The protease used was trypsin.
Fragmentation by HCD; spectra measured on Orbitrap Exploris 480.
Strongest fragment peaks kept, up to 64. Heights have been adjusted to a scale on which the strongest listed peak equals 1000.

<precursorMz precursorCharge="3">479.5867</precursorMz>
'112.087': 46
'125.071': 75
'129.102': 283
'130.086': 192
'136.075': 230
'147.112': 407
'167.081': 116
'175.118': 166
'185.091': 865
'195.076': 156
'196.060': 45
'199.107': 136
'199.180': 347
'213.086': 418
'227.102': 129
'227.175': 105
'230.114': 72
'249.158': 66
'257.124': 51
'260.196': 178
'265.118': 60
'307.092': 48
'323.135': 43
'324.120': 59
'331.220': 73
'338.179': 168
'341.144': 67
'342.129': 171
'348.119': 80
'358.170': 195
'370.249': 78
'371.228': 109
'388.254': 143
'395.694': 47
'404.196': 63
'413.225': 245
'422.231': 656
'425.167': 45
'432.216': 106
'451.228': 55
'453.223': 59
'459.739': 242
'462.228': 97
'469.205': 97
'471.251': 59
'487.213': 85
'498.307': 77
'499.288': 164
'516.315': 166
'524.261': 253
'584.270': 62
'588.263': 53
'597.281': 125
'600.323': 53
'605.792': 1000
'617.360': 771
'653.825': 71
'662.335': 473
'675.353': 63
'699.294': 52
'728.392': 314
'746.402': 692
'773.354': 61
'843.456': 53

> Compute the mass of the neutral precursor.
Taking the proton mass 1.00728 off the m/z and then multiplying by 3 gives 1435.738 Da.

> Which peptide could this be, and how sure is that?
ILYEKDNTERR
Conf.: near certain, 99%
Alternatives: none found

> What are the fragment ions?
175.118 = y1 +R; 331.220 = y2 +R; 675.353 = y5 +NTE; 338.179 = y5 2+; 395.694 = y6 2+ +D; 459.739 = y7 2+ +K; 524.261 = y8 2+ +E; 605.792 = y9 2+ +Y; 404.196 = y9 3+; 662.335 = y10 2+ +L; 227.175 = b2 +IL; 773.354 = y6-NH3; 451.228 = y7-NH3 2+; 597.281 = y9-NH3 2+; 653.825 = y10-NH3 2+; 199.180 = a2; 358.170 = internal KDN; 487.213 = internal EKDN; 112.087 = imm R-NH3; 136.075 = imm Y
Likely co-fragmented peptide: DPETQQIK (2+, m/z 479.74): 147.112 = y1; 213.086 = b2; 260.196 = y2; 342.129 = b3; 388.254 = y3; 516.315 = y4; 617.360 = y5; 699.294 = b6; 746.402 = y6; 843.456 = y7